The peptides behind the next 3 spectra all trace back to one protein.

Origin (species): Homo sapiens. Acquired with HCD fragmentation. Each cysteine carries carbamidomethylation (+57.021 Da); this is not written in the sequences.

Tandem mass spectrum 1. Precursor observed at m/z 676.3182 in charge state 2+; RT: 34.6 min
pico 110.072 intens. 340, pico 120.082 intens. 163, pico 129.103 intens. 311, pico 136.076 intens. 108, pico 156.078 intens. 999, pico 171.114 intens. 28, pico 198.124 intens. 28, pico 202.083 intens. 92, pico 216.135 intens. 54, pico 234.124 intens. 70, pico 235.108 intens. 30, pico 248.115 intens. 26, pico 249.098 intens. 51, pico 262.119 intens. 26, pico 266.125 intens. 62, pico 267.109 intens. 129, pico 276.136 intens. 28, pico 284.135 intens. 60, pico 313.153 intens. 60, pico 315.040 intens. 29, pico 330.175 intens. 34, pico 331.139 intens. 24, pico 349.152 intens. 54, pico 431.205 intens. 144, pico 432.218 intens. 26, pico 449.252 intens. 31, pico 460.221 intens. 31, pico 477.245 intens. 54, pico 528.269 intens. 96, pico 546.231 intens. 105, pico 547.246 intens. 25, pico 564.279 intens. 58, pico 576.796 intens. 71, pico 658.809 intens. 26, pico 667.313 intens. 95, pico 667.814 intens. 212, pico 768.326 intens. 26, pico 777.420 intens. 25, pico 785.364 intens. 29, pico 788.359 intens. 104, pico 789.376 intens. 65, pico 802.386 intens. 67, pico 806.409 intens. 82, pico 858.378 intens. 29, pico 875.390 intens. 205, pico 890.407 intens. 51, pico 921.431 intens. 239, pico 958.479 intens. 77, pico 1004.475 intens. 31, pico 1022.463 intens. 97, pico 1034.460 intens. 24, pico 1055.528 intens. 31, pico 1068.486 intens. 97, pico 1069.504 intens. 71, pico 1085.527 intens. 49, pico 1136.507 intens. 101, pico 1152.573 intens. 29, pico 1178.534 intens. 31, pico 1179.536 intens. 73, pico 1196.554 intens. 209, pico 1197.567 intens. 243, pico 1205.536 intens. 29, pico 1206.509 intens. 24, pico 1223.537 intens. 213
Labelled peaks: 156.078 = y(1); 284.135 = y(2); 431.205 = y(3); 546.231 = y(4); 788.359 = y(6); 875.390 = y(7); 1022.463 = y(8); 1136.507 = y(9); 1223.537 = y(10); 216.135 = b(2); 330.175 = b(3); 477.245 = b(4); 564.279 = b(5); 806.409 = b(7); 921.431 = b(8); 1196.554 = b(10); 266.125 = y(2)-H2O; 267.109 = y(2)-NH3; 1205.536 = y(10)-H2O; 1206.509 = y(10)-NH3; 198.124 = b(2)-H2O; 313.153 = b(3)-NH3; 460.221 = b(4)-NH3; 547.246 = b(5)-NH3; 789.376 = b(7)-NH3; 1178.534 = b(10)-H2O; 1179.536 = b(10)-NH3; 449.252 = a(4); 667.313 = precursor-H2O++; 667.814 = precursor-NH3++; 202.083 = internal SN; 234.124 = internal NF-CO; 235.108 = internal FS; 262.119 = internal NF; 276.136 = internal FQ; 331.139 = internal SNF-H2O; 349.152 = internal SNF; 110.072 = Imm-H; 120.082 = Imm-F; 1197.567 = b(10) isotope
Assignment: KSNFSLEDFQH - 99%

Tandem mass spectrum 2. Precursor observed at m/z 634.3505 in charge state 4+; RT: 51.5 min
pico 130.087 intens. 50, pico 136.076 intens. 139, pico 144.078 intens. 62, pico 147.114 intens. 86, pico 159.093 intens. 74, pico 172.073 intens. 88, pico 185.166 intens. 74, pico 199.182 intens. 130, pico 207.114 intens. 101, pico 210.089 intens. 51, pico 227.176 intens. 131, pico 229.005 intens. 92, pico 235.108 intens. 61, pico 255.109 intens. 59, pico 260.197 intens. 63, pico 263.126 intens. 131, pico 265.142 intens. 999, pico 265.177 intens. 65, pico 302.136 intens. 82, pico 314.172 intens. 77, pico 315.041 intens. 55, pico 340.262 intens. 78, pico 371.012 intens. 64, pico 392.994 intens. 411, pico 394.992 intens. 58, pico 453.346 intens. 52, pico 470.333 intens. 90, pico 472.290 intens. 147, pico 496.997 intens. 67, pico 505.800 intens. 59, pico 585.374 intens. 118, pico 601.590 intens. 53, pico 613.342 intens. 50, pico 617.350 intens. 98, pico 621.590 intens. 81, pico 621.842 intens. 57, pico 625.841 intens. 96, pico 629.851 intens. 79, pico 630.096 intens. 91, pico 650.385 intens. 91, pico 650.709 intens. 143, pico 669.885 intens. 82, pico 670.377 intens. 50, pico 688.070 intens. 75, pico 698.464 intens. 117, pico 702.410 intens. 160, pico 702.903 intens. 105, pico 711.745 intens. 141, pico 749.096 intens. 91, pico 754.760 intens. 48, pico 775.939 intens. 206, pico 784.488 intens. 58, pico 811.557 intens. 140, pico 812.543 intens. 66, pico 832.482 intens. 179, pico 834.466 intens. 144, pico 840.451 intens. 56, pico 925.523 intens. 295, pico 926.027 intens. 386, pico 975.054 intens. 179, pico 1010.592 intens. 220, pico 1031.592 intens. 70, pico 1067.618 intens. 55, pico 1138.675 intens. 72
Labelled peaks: 147.114 = y(1); 260.197 = y(2); 470.333 = y(4); 784.488 = y(7); 1010.592 = y(9); 505.800 = y(9)++; 1138.675 = y(10); 702.410 = y(12)++; 775.939 = y(13)++; 832.482 = y(14)++; 925.523 = y(15)++; 617.350 = y(15)+++; 975.054 = y(16)++; 650.385 = y(16)+++; 1031.592 = y(17)++; 688.070 = y(17)+++; 711.745 = y(18)+++; 754.760 = y(19)+++; 172.073 = b(2); 130.087 = y(1)-NH3; 255.109 = b(3)-H2O; 144.078 = a(2); 629.851 = precursor-H2O++++; 630.096 = precursor-NH3++++; 302.136 = internal TEA; 314.172 = internal EAL; 159.093 = Imm-W; 926.027 = y(15)++ isotope
Assignment: NGTEALVWLFHQKPESLNPLIK - 99%

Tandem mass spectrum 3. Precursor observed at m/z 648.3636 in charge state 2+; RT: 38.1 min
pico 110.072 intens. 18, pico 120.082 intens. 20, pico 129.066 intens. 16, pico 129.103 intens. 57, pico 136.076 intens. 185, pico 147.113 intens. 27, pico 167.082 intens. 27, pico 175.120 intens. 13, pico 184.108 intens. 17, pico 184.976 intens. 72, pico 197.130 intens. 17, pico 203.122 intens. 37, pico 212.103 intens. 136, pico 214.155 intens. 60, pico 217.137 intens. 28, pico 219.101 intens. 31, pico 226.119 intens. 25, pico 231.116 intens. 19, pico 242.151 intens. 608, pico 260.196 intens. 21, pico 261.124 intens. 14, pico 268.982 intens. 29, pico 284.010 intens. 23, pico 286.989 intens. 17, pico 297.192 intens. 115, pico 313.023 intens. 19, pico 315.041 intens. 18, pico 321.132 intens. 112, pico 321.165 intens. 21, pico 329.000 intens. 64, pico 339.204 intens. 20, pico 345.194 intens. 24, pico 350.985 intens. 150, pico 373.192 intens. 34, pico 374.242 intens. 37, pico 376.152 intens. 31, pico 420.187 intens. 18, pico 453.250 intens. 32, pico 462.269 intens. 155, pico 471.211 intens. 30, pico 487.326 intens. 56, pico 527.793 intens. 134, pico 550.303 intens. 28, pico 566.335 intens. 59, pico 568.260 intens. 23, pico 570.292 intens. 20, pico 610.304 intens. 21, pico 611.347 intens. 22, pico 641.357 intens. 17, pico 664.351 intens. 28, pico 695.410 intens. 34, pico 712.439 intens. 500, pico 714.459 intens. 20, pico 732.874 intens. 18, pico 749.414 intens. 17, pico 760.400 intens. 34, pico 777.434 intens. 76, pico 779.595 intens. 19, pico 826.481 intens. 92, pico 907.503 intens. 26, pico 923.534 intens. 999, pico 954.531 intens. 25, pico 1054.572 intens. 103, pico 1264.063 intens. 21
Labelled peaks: 147.113 = y(1); 260.196 = y(2); 374.242 = y(3); 487.326 = y(4); 712.439 = y(6); 826.481 = y(7); 923.534 = y(8); 462.269 = y(8)++; 1054.572 = y(9); 527.793 = y(9)++; 129.066 = b(2); 242.151 = b(3); 373.192 = b(4); 129.103 = y(1)-H2O; 695.410 = y(6)-NH3; 214.155 = a(3); 345.194 = a(4); 184.108 = internal PN-CO; 212.103 = internal PN; 226.119 = internal PQ; 339.204 = internal PQL; 453.250 = internal NPQL; 550.303 = internal PNPQL; 566.335 = internal PQLNI
Assignment: AGIMPNPQLNIK - 99%

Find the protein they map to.
3-keto-steroid reductase/17-beta-hydroxysteroid dehydrogenase 7 (HSD17B7, P56937).

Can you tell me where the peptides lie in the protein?
AGIMPNPQLNIK (91-102), KSNFSLEDFQH (176-186), NGTEALVWLFHQKPESLNPLIK (263-284).

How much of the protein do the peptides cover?
13% of the protein: 45 of 341 residues.